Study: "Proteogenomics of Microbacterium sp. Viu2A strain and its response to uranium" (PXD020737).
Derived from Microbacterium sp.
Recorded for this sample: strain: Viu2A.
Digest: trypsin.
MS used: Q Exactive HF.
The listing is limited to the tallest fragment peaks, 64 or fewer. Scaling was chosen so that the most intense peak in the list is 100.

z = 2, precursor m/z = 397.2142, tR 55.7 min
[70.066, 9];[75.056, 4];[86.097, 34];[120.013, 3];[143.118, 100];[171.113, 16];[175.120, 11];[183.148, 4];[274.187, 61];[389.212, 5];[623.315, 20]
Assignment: GISFDVR
Posterior probability: 98%
Mods: none; Matched intensity: 93%; Backbone bonds with an ion: 4 of 6; Neutral mass: 792.414 Da; Order not fixed by the main ion series: G1-I2, S3-F4
Annotation: y1 (175.120) | y2 (274.187) | y3 (389.212) | y5 (623.315) | b2 (171.113) | a2 (143.118) | imm L/I (86.097)